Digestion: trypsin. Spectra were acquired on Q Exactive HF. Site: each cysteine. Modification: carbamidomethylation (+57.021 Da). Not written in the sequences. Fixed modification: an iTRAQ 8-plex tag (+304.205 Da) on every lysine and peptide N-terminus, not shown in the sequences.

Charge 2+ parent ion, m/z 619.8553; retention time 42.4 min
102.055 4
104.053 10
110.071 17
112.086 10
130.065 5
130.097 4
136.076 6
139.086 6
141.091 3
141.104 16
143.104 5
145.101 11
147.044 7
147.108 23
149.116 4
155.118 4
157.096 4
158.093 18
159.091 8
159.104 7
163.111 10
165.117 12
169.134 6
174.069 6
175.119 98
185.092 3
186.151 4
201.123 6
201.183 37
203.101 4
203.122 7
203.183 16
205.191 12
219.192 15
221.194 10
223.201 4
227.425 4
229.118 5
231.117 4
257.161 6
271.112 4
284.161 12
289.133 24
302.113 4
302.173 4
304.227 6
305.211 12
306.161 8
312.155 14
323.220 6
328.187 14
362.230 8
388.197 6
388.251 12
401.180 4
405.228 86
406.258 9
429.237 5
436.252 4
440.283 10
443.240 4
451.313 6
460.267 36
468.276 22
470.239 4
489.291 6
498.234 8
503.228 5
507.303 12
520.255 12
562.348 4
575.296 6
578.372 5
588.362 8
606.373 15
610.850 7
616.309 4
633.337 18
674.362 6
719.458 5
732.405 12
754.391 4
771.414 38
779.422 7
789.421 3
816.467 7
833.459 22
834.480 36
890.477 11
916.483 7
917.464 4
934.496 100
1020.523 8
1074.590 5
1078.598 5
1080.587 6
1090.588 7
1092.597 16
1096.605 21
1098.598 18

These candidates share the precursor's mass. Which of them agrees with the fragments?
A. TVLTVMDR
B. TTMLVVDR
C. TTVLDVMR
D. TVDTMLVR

TTVLDVMR, listed as C.

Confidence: high
Peaks accounted for:
y1: 175.119
y2: 306.161
y3: 405.228
y4: 520.255
y5: 633.337
y6: 732.405
y7: 833.459
b1: 406.258
b2: 507.303
b3: 606.373
b4: 719.458
b5: 834.480
y1-NH3: 158.093
y2-NH3: 289.133
y3-NH3: 388.197
y4-NH3: 503.228
y5-NH3: 616.309
b2-H2O: 489.291
b3-H2O: 588.362
b5-H2O: 816.467
a3: 578.372
prec-H2O^2+: 610.850
int(VLD): 328.187
int(TVLD): 429.237
imm M: 104.053
imm R-NH3: 112.086
whole tag: 305.211